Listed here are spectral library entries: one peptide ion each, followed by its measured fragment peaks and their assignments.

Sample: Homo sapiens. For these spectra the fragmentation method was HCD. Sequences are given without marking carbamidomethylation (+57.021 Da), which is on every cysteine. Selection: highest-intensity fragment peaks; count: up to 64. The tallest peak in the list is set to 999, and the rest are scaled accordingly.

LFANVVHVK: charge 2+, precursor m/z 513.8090
110.072 149 immonium H
120.081 727 immonium F
129.103 186 y1-H2O
130.087 56 y1-NH3
136.076 133
141.103 98
147.113 133 y1
157.134 55
169.098 103
175.119 35
183.113 245
185.081 32
186.088 78 AN internal
191.119 138 FA-CO internal
201.124 713
209.141 72 VH-CO internal
215.139 56
219.114 100 FA internal
229.119 699
233.165 444 a2
237.135 270 VH internal
246.182 132 y2
261.161 196 b2
285.157 31 ANV internal
333.156 59 FAN internal
336.202 142 VVH internal
342.204 168
348.213 33 y6 2+
376.187 117
383.241 456 y3
383.732 92 y7 2+
411.223 64
447.223 66
450.249 67 NVVH internal
457.267 331 y8 2+
482.311 403 y4
521.284 125
546.300 65
546.807 73
549.315 75
568.297 59
569.296 61
571.323 93
581.381 204 y5
591.358 54
592.359 54
620.353 141
627.867 31
628.367 34
668.355 67
674.360 30
678.397 33 y6-NH3
681.379 73
695.421 577 y6
749.430 85 y7-NH3
766.459 999 y7
777.426 31
810.423 75
858.513 33
896.497 94 y8-NH3
913.526 450 y8
923.505 66
924.506 72
1026.617 31 precursor
Match probability: 99%

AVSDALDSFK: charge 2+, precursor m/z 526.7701
110.072 35
120.081 52 immonium F
129.103 72 y1-H2O
130.087 36 y1-NH3
136.076 68
143.119 858 a2
147.113 83 y1
157.061 29
171.114 283 b2
175.072 26 SD-CO internal
175.119 41
187.108 27 VS internal
201.124 26
203.067 88 SD internal
207.114 26
213.993 43
232.004 40
241.004 25
241.192 28
245.059 19
255.020 55
256.003 22
258.147 26 b3
270.182 22
273.055 25
274.105 98 SDA internal
284.011 36
294.182 71 y2
300.155 28 DAL internal
306.160 23
359.194 18
381.215 158 y3
387.189 33 SDAL internal
445.249 32
454.979 25
455.971 70
465.964 46
468.978 20
478.976 27
479.965 27
480.964 30
486.305 74
495.991 18
496.243 145 y4
496.997 56
502.217 37
504.225 18
507.977 62
517.757 21
571.239 20
589.249 26
609.326 103 y5
633.320 26
649.370 22
671.350 57
680.365 242 y6
718.307 22
727.392 21
736.310 18
795.394 152 y7
864.416 61 y8-H2O
865.408 21
882.424 999 y8
892.417 20
Match probability: 99%

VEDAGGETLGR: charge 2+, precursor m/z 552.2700
129.066 28 AG internal
129.102 143
130.086 54
136.076 30
147.113 88
157.061 75
158.093 56 y1-NH3
159.076 62 DA-CO internal
174.056 26
175.119 190 y1
183.113 49
185.056 30
187.072 29 DA internal
187.144 77 TL-CO internal
200.140 38
201.124 595 a2
202.083 35
213.087 60
215.140 26 TL internal
226.083 27
227.067 39 ED-H2O internal
229.118 278 b2
232.141 90 y2
244.093 41 DAG internal
245.077 64 ED internal
260.198 36
272.161 25 TLG internal
298.103 45 EDA-H2O internal
313.114 48
316.115 28 EDA internal
327.130 35
328.199 30 y3-NH3
330.142 24
344.145 253 b3
345.225 67 y3
355.126 27
376.163 27
418.266 78
428.262 24 y4-H2O
429.246 29 y4-NH3
446.272 258 y4
450.270 50
508.289 26
513.195 25
531.351 47
534.177 38
559.355 78
575.316 73 y5
632.336 204 y6
645.392 46
687.452 55
689.358 660 y7
742.387 29 y8-H2O
756.428 29
760.395 514 y8
773.449 42
802.479 29
803.479 49
857.408 58 y9-H2O
875.422 999 y9
884.491 36
900.535 33
986.452 83 y10-H2O
1004.464 247 y10
Match probability: 99%